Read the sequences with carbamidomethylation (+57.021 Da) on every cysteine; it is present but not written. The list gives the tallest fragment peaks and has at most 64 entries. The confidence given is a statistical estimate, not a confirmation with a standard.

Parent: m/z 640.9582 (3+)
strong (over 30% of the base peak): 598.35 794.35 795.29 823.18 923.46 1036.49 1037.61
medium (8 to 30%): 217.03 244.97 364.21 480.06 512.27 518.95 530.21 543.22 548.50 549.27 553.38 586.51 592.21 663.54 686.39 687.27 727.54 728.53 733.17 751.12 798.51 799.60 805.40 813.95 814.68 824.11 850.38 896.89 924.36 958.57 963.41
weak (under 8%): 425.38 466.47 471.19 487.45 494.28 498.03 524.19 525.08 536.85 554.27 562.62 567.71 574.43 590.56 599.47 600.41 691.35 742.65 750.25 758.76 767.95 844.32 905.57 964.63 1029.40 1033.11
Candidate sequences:
1. [Acetyl]-SFGSEHYLCASSSYRK, 99%
Modifications: acetylation on the N-terminus; Formula: C83H121N23O28S; Calculated mass: 1919.8472 Da; Error: +2.9 ppm; Bond coverage: 12 of 15; Order not fixed by the main ion series: Y14-K16
Fragment assignments: 466.47 is y3, 553.38 is y4, 727.54 is y6, 364.21 is y6++, 798.51 is y7, 958.57 is y8, 480.06 is y8++, 686.39 is y11++, 751.12 is y12++, 794.35 is y13++, 530.21 is y13+++, 823.18 is y14++, 896.89 is y15++, 687.27 is b6, 850.38 is b7, 963.41 is b8, 562.62 is b9++, 813.95 is y14-H2O++, 554.27 is y4 isotope, 799.60 is y7 isotope

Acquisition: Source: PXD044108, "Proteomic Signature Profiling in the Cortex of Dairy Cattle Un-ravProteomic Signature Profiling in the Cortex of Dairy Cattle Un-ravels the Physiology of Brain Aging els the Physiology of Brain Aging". This sample is of Bos taurus origin. The sample: material: brain cortex; health: healthy; treatment: adult (7-12 years). The sample was digested using trypsin. Peptides were fragmented with CID and the spectra were recorded on LTQ Orbitrap. Fragment masses are of low resolution, good to about 0.5 m/z.